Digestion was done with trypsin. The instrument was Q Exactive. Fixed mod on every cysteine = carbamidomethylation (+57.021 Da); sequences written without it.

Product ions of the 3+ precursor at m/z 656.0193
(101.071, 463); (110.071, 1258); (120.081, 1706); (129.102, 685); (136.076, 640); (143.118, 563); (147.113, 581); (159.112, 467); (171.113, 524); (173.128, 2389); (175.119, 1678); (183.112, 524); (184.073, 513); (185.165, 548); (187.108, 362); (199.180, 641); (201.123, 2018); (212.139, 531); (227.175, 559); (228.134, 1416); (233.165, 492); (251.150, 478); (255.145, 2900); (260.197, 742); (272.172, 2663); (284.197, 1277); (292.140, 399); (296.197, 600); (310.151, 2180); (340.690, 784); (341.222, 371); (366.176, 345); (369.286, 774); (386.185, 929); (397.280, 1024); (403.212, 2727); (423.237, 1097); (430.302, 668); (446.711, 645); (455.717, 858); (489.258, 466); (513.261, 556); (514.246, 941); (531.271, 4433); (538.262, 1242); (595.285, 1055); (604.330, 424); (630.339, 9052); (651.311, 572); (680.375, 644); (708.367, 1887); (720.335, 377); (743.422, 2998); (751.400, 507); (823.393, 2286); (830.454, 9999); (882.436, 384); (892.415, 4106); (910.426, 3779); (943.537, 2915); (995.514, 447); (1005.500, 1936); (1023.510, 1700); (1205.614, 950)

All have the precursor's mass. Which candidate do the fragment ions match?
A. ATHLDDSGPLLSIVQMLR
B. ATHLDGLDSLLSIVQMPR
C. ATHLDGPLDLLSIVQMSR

Answer: B
How many b and y ions match? 4 for A, 17 for B and 6 for C.

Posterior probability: 99%
Ion assignments: 175.12 = y_1 | 272.17 = y_2 | 403.21 = y_3 | 531.27 = y_4 | 630.34 = y_5 | 743.42 = y_6 | 830.45 = y_7 | 943.54 = y_8 | 310.15 = b_3 | 423.24 = b_4 | 538.26 = b_5 | 595.29 = b_6 | 708.37 = b_7 | 823.39 = b_8 | 910.43 = b_9 | 455.72 = b_9++ | 1023.51 = b_10 | 255.15 = y_2-NH3 | 386.19 = y_3-NH3 | 513.26 = y_4-H2O | 514.25 = y_4-NH3 | 292.14 = b_3-H2O | 892.42 = b_9-H2O | 446.71 = b_9-H2O++ | 1005.50 = b_10-H2O | 1205.61 = b_12-H2O | 680.38 = a_7 | 882.44 = a_9 | 995.51 = a_10 | 143.12 = GL-CO internal | 171.11 = GL internal | 173.13 = SL-CO internal | 183.11 = SL-H2O internal | 199.18 = LL-CO internal | 201.12 = SL internal | 227.18 = LL internal | 228.13 = VQ internal | 251.15 = HL internal | 366.18 = HLD internal | 101.07 = Q immonium | 110.07 = H immonium